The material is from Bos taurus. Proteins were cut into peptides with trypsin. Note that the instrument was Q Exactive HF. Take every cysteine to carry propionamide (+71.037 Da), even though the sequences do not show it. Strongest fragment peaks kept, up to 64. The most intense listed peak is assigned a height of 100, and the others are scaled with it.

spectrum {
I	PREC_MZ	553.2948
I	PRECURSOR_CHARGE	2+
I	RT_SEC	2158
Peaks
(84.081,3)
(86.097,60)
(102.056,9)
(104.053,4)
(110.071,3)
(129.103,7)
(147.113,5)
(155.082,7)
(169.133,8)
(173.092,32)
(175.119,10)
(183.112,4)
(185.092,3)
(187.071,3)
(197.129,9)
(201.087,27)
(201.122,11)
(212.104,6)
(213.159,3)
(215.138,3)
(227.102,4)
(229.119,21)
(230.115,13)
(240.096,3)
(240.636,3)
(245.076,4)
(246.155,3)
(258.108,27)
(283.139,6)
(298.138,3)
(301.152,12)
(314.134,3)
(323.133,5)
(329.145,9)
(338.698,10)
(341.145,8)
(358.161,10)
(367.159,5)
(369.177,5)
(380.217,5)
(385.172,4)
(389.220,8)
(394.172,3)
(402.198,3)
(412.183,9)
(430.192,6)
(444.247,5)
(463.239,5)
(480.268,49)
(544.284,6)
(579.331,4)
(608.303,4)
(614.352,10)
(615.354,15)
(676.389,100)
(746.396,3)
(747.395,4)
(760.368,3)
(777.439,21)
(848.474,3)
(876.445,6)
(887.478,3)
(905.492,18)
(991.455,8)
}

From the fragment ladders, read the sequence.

With a charge of 2+, the precursor at m/z 553.2948 amounts to 1104.575 Da as a neutral molecule.

y series | from C-terminus | start H2O + H+ (19.018):
y1 175.119: +156.101 = R
y2 246.155: +71.036 = A
y4 480.268: +234.113 = perhaps A + Y, or F + S, or H + P (order unknown)
y5 579.331: +99.063 = V
y6 676.389: +97.058 = P
y7 777.439: +101.050 = T
y8 848.474: +71.035 = A
y9 905.492: +57.018 = G
Spacing between the final y ion and MH+: 200.09 = perhaps A + E (order unknown)

We read the b series from the N-terminus, starting from a proton (1.007):
b2 201.087: +200.080 = perhaps A + E (order unknown)
b3 258.108: +57.021 = G
b4 329.145: +71.037 = A
b5 430.192: +101.047 = T

Combined: <200.080>GATPV<234.113>AR. These steps give only the mass of each gap.

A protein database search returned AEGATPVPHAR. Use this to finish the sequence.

The gap of 200.080 is AE, calculated 200.080.
The gap of 234.113 is PH, calculated 234.112.
Whole peptide: calculated 1104.568 Da, measured 1104.575.

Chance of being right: 0.90
Peak identities:
m/z 175.119: y1
m/z 246.155: y2
m/z 480.268: y4
m/z 579.331: y5
m/z 676.389: y6
m/z 338.698: y6++
m/z 777.439: y7
m/z 389.220: y7++
m/z 848.474: y8
m/z 905.492: y9
m/z 201.087: b2
m/z 258.108: b3
m/z 329.145: b4
m/z 430.192: b5
m/z 463.239: y4-NH3
m/z 380.217: y7-H2O++
m/z 887.478: y9-H2O
m/z 444.247: y9-H2O++
m/z 240.096: b3-H2O
m/z 412.183: b5-H2O
m/z 608.303: b7-H2O
m/z 173.092: a2
m/z 230.115: a3
m/z 301.152: a4
m/z 402.198: a5
m/z 544.284: p-H2O++
m/z 169.133: int. PV-CO
m/z 187.071: int. EG
m/z 197.129: int. PV
m/z 102.056: imm. E
m/z 110.071: imm. H